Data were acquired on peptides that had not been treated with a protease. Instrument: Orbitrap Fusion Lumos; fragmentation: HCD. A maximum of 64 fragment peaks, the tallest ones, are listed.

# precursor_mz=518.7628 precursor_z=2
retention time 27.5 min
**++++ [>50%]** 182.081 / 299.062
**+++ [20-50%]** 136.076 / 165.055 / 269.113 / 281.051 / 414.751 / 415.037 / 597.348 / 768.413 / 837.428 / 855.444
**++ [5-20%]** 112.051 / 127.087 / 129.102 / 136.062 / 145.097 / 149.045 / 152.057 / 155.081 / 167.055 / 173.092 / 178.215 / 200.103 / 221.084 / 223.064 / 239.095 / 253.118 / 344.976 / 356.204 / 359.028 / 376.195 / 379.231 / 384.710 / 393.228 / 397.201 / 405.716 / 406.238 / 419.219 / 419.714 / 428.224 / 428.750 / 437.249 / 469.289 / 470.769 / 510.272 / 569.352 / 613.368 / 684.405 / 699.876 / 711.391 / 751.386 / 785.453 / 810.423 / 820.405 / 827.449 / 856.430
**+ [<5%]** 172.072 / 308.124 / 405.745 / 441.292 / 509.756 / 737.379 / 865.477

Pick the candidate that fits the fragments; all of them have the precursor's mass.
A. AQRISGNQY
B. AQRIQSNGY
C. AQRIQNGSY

The answer is C. A count of matched b and y ions gives 8 for A, 9 for B and 13 for C.

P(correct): 0.99
Matched peaks:
182.081 → y1+
855.444 → b8+
597.348 → b5+
768.413 → b7+
136.076 → imm(Y)
269.113 → y2+
837.428 → y7+
711.391 → b6+
356.204 → b3+
827.449 → a8+
384.710 → b7++
469.289 → b4+
419.219 → y7++
569.352 → a5+
751.386 → b7-NH3+
376.195 → b7-NH3++
428.224 → b8++
200.103 → b2+
419.714 → b8-NH3++
308.124 → y3-H2O+
441.292 → a4+
509.756 → parent-H2O++